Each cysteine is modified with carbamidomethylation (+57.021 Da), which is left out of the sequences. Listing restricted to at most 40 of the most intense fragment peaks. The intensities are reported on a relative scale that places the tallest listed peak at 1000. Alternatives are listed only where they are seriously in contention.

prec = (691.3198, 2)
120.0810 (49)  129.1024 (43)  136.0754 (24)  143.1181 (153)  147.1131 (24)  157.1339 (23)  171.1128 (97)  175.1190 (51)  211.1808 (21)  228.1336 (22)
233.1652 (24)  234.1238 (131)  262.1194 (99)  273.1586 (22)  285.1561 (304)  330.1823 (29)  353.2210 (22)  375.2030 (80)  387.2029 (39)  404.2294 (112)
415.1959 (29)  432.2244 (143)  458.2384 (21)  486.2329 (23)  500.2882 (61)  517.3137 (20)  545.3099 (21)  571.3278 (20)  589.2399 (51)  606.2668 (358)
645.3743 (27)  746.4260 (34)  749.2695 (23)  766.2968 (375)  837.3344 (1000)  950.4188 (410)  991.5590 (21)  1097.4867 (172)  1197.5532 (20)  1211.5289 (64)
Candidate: GINFIACPSCSR - almost certain, 99%
Formula: C57H92N18O18S2
Theoretical neutral mass: 1380.6278 Da
Mass error: -2.0 ppm
Intensity explained: 88%
From protein: 4-hydroxy-3-methylbut-2-en-1-yl diphosphate synthase (flavodoxin) (ispG, Q9KTX1)
Precursor neutral mass: 1380.625 Da
Residues the ladder does not order: G1-I2, P8-S11
Fragment annotation: imm F = 120.0810, a2 = 143.1181, b2 = 171.1128, y1 = 175.1190, int. IN = 228.1336, int. NF-CO = 234.1238, int. NF = 262.1194, b3 = 285.1561, int. INF = 375.2030, a4 = 404.2294, b4-NH3 = 415.1959, b4 = 432.2244, a5 = 517.3137, b5 = 545.3099, y5-NH3 = 589.2399, y5 = 606.2668, y6-NH3 = 749.2695, y6 = 766.2968, y7 = 837.3344, y8 = 950.4188, y9 = 1097.4867, y10 = 1211.5289

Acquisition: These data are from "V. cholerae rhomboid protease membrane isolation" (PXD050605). The sample under study is from Vibrio cholerae O1 biovar El Tor str. N16961. The sample: strain: N16961; material: membrane fraction; fraction: gel band 10. Digestion was done with trypsin. Instrument = Orbitrap Fusion Lumos.